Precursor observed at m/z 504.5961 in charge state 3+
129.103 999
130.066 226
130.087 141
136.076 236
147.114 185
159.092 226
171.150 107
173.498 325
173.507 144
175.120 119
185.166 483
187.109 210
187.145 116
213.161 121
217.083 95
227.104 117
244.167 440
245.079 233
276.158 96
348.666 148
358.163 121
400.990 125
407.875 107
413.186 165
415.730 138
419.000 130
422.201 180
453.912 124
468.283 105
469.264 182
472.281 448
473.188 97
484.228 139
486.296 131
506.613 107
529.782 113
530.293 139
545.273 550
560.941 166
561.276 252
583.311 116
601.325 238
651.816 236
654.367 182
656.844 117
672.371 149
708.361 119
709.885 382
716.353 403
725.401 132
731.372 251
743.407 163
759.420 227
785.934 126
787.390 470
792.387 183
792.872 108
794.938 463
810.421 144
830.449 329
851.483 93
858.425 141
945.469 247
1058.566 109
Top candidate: KLPEWAADEPVEK (confidence 0.99)
Mods: none; Molecular formula: C69H106N16O22; Error: -0.2 ppm; Matched intensity: 30%; Order taken from the database: K1-E4, P10-V11
Explained peaks: 129.10 is y1-18, 787.39 is y7, 472.28 is y4, 716.35 is y6, 601.33 is y5, 159.09 is imm. W, 147.11 is y1, 654.37 is b5, 413.19 is int PEW, 130.09 is y1-17, 858.43 is y8, 725.40 is b6, 583.31 is y5-18, 468.28 is b4, 276.16 is y2

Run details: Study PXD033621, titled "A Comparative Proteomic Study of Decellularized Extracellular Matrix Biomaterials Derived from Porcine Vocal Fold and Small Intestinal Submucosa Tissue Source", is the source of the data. Sample: Sus scrofa. Sample conditions: material: vocal fold; treatment: native (not decellularized). Enzymatic digestion was performed using trypsin. Spectrometer: Orbitrap Fusion.